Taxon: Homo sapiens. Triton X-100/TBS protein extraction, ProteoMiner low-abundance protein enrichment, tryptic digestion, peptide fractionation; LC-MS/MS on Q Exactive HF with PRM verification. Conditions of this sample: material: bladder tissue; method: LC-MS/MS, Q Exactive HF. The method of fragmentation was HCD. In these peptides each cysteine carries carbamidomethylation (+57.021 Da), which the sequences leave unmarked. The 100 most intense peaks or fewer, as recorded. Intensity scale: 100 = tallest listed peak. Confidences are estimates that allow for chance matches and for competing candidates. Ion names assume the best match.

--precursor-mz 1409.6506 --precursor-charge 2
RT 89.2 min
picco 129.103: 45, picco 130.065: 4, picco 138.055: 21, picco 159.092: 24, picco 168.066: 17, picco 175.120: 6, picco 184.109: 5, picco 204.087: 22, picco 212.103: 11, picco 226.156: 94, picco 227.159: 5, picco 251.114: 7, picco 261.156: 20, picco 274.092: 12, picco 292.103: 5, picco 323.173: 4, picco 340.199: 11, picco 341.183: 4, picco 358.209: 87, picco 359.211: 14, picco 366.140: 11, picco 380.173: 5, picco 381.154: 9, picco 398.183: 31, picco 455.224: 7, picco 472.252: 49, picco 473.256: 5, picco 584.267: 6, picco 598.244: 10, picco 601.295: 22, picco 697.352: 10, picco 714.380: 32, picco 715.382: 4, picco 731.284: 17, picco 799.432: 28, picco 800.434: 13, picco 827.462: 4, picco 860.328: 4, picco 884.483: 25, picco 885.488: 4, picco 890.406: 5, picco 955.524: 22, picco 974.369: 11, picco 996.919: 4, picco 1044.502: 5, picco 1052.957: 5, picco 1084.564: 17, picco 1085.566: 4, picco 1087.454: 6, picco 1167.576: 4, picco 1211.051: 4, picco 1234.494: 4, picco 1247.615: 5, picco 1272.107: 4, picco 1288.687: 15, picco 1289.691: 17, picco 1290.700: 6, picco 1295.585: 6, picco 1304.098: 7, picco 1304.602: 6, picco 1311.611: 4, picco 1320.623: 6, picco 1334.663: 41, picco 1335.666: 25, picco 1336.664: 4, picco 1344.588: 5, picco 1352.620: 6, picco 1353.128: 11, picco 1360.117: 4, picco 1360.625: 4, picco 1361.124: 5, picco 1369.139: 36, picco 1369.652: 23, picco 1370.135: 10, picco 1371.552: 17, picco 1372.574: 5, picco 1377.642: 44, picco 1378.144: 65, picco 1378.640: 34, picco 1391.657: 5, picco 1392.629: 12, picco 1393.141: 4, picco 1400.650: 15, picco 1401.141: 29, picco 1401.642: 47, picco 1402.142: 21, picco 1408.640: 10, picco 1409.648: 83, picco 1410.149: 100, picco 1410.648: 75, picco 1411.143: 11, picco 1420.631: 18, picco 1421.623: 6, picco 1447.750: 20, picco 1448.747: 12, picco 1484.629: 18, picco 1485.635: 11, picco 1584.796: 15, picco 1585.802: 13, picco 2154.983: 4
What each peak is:
1410.149  parent++ iso1
226.156  PK internal
358.209  y3
1409.648  parent++
1410.648  parent++ iso2
1378.144  parent-CH4SO++ iso1
472.252  y4
1401.642  parent-NH3++ iso1
1377.642  parent-CH4SO++
1334.663  y12
1378.640  parent-CH4SO++ iso2
714.380  y6
398.183  b3
1401.141  parent-NH3++
1335.666  y12 iso1
884.483  y8
159.092  imm W
601.295  y5
955.524  y9
1402.142  parent-NH3++ iso2
1447.750  y13
261.156  y2
1484.629  b12
1420.631  b12-CH4SO
1371.552  b11
731.284  b6
1084.564  y10
1584.796  y14
1400.650  parent-H2O++
359.211  y3 iso1
1585.802  y14 iso1
1448.747  y13 iso1
1411.143  parent++ iso3
340.199  y3-H2O
1485.635  b12 iso1
1353.128  y23++ iso1
212.103  b2
974.369  b8
598.244  b5-H2O
697.352  y6-NH3
381.154  b3-NH3
1304.098  y22++
455.224  y4-NH3
1304.602  y22++ iso1
1087.454  b9
1320.623  y23-CH4SO++
1421.623  b12-CH4SO iso1
1295.585  y22-NH3++
1352.620  y23++
584.267  y5-NH3
1052.957  b18++
227.159  PK internal iso1
184.109  a2
1044.502  y18++
380.173  b3-H2O
473.256  y4 iso1
1247.615  y11
860.328  b7
1085.566  y10 iso1
1234.494  b10
1272.107  y22-CH4SO++
827.462  y7
715.382  y6 iso1
885.488  y8 iso1
341.183  y3-NH3
1211.051  y21++
1336.664  y12 iso2
Candidates:
  NPWSMDENLM[+15.9949]HISYEAGILENPKN (99%)
Modified residues: oxidation on M10 | Elemental formula: C122H184N32O41S2 | Source protein: Argininosuccinate synthase (ASS1, P00966) | Taxon: Homo sapiens | Observed mass: 2817.287 Da